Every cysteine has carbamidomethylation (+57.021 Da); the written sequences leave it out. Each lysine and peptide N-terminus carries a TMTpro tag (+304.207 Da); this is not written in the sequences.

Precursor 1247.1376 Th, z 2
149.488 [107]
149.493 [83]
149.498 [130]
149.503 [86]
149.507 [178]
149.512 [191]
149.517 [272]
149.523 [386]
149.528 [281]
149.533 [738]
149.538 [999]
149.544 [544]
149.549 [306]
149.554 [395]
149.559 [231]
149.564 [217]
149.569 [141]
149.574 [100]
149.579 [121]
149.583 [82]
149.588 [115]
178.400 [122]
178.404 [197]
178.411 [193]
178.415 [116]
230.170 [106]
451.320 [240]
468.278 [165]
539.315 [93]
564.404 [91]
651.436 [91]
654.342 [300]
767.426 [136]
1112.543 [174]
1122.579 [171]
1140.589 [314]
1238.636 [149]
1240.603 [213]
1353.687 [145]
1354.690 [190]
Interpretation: YADLTEDQLP[+15.9949]SCESLK
Conf.: medium, 70%
Precursor neutral mass: 2492.261 Da
Matched peaks: y1 +K = 451.320, y2 +L = 564.404, y3 +S = 651.436, y7 = 1140.589, b1 +Y = 468.278, b2 +A = 539.315, b3 +D = 654.342, b4 +L = 767.426, b7 +TED = 1112.543, b8 +Q = 1240.603, b9 +L = 1353.687, y7-H2O = 1122.579, b9 isotope = 1354.690

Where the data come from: The sample was obtained from Homo sapiens. enzyme=trypsin. These are HCD spectra acquired on Orbitrap Fusion Lumos.